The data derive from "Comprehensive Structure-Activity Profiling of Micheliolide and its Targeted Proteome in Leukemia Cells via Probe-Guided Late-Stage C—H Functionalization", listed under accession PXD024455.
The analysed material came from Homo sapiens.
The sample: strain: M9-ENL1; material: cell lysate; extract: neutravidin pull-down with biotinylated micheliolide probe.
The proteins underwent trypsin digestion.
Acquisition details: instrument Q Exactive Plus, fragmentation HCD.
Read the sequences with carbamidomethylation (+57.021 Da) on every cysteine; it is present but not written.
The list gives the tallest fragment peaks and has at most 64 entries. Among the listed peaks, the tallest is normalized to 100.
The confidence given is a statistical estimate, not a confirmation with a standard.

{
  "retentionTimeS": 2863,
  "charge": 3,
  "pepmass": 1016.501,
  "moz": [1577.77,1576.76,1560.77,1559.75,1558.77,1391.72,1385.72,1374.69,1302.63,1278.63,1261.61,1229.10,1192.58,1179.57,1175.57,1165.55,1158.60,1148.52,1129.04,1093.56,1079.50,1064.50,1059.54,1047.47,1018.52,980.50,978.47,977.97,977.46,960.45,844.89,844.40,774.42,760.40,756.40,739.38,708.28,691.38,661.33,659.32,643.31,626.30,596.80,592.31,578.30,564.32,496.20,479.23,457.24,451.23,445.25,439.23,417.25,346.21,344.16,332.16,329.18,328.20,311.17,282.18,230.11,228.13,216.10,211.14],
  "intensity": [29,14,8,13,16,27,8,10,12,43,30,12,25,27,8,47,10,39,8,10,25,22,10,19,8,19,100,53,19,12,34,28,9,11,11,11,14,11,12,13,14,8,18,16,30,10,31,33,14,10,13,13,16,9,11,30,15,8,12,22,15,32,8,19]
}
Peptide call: IPAYFVTVSDPAVPPGEDPDGRYWVSGR (probable, 90%)
Modified residues: none; Formula: C140H203N35O42; Calculated mass: 3046.4825 Da; Intensity explained: 43%; Cleavages seen: 9 of 27; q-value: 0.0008; Source protein: Valine--tRNA ligase (VARS1, P26640); Protein positions: 731-758; Taxon: Homo sapiens; Observed mass: 3046.481 Da
Fragment assignments: [(978.47, "y18++ isotope"), (977.97, "y18++"), (844.89, "y15++ isotope"), (479.23, "PAYF internal"), (496.20, "PPGED internal"), (332.16, "PAY internal"), (578.30, "PAYFV internal"), (844.40, "y15++"), (1192.58, "y10"), (282.18, "b3"), (211.14, "b2"), (980.50, "y8"), (596.80, "y10++"), (417.25, "a4"), (592.31, "b5"), (445.25, "b4"), (691.38, "b6"), (564.32, "a5"), (1093.56, "b10"), (774.42, "b7-H2O")]